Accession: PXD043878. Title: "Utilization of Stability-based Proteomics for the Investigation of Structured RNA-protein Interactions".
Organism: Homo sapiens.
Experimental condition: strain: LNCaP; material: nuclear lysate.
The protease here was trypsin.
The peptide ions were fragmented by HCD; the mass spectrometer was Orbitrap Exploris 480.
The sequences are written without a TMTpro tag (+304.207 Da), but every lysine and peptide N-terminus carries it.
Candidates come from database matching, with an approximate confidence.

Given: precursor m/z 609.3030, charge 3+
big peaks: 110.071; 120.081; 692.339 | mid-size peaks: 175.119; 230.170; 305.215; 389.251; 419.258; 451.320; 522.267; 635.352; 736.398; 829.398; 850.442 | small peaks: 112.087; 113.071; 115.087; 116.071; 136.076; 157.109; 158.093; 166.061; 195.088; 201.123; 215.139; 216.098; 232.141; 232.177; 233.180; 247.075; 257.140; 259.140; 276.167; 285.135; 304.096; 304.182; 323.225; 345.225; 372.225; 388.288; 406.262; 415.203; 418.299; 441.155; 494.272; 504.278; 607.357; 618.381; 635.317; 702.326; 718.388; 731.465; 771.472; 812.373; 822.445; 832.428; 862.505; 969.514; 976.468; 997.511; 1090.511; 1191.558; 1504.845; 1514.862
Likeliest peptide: NCLTNFHGMDLTR, probability 0.99
Chemical formula: C71[13C]7H125N21[15N]2O23S2
Monoisotopic mass: 1824.8936 Da
Matched intensity: 85%
Backbone bonds with an ion: 12 of 12
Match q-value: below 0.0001
Source protein: Small ribosomal subunit protein eS1 (RPS3A, P61247)
Location: 95-107
Protein's organism: Homo sapiens
Measured neutral mass: 1824.887 Da
Order not fixed by the main ion series: none
Matched peaks: 110.071 imm H; 112.087 imm R-NH3; 120.081 imm F; 157.109 y1-H2O+; 158.093 y1-NH3+; 175.119 y1+; 195.088 int. HG; 215.139 int. LT; 216.098 int. TN; 247.075 int. MD; 257.140 int. FH-CO; 259.140 y2-NH3+; 276.167 y2+; 285.135 int. FH; 304.096 int. GMD; 305.215 cleaved tag; 372.225 y3-NH3+; 389.251 y3+; 415.203 y7++; 419.258 b1+; 441.155 int. HGMD; 494.272 a2+; 504.278 y4+; 522.267 b2+; 607.357 a3+; 635.317 y5+; 635.352 b3+; 692.339 y6+; 718.388 b4-H2O+; 736.398 b4+; 812.373 y7-NH3+; 822.445 a5+; 829.398 y7+; 832.428 b5-H2O+; 850.442 b5+; 969.514 a6+; 976.468 y8+; 997.511 b6+; 1090.511 y9+; 1191.558 y10+